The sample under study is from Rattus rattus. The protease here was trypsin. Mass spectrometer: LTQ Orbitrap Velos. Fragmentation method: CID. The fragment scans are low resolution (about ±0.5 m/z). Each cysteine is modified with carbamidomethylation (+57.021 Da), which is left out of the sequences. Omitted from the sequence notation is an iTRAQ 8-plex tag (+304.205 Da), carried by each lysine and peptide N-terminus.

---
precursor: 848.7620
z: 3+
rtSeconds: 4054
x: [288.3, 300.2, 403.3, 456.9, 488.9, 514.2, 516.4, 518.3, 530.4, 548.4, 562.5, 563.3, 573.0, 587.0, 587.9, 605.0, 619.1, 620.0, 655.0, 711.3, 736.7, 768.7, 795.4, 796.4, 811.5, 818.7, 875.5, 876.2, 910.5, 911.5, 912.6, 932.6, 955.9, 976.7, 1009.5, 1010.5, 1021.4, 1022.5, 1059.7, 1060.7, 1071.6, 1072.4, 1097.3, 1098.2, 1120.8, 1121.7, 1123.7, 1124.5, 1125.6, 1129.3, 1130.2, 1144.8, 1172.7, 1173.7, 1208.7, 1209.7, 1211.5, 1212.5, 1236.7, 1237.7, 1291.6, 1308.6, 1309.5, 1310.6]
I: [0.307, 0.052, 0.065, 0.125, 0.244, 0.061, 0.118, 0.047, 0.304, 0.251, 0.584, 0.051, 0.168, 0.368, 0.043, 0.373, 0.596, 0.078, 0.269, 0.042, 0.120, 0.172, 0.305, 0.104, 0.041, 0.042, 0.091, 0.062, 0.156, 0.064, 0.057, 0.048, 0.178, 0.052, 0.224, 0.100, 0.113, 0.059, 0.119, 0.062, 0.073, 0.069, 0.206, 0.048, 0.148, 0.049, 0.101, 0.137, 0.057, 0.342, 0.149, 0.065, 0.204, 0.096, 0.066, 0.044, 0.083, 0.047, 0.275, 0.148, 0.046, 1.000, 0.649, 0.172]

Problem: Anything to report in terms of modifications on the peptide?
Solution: Yes. To report: oxidation on M6.

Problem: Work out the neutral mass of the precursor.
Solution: 2543.264 Da, obtained as 3 × (m/z − 1.00728).

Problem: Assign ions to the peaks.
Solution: y2 at 288.3 | y3 at 403.3 | y6 at 795.4 | y7 at 910.5 | y8 at 1009.5 | y9 at 1124.5 | y10 at 1211.5 | y11 at 1308.6 | y11++ at 655.0 | b6 at 976.7 | b6++ at 488.9 | b7 at 1123.7 | b7++ at 562.5 | b8 at 1236.7 | b8++ at 619.1 | b11++ at 768.7 | b13++ at 875.5 | b14++ at 932.6 | b16++ at 1071.6 | b17++ at 1129.3 | y11-NH3 at 1291.6 | b5-H2O at 811.5 | a8 at 1208.7 | y6 M+1 at 796.4 | y7 M+1 at 911.5 | y8 M+1 at 1010.5 | y9 M+1 at 1125.6 | y10 M+1 at 1212.5 | b8 M+1 at 1237.7 | y11 M+1 at 1309.5

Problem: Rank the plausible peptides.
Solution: GRPITM[Oxidation]FIPSDVDNYDDIR
Probability correct: 99%
Also possible: -

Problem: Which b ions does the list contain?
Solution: b6, b7, b8, b11, b13, b14, b16 and b17.